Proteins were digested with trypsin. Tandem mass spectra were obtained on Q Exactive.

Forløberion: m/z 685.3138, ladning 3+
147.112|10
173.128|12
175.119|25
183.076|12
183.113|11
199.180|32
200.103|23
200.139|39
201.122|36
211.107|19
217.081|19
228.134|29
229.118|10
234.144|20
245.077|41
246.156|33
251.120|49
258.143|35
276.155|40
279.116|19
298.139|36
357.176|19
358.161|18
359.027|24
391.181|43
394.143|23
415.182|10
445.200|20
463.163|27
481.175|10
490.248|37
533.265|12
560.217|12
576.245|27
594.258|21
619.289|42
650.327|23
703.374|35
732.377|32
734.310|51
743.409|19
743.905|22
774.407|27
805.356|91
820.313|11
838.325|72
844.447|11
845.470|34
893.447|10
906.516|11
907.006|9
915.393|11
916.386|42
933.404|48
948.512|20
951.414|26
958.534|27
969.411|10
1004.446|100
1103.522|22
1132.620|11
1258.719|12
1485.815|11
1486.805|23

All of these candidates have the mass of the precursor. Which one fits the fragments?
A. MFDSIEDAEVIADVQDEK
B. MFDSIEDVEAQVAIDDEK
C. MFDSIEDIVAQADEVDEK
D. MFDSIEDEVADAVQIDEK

Answer: C

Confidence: 99%
Labelled peaks: y(9) = 1004.45, y(7) = 805.36, b(7) = 838.33, y(6) = 734.31, a(2) = 251.12, y(8) = 933.40, y(3) = 391.18, y(8)-NH3 = 916.39, y(5) = 619.29, internal-ED = 245.08, y(2) = 276.16, y(4) = 490.25, internal-SI = 201.12, y(2)-H2O = 258.14, b(4)-H2O = 463.16, b(5)-H2O = 576.25, b(8) = 951.41, b(3) = 394.14, internal-AQ = 200.10, y(10) = 1103.52, b(5) = 594.26, internal-ED-CO = 217.08, b(2) = 279.12, internal-IED = 358.16, internal-SI-CO = 173.13, internal-SI-H2O = 183.11, y(8)-H2O = 915.39, b(7)-H2O = 820.31, b(4) = 481.18, internal-ADEV = 415.18, internal-DI = 229.12, y(1) = 147.11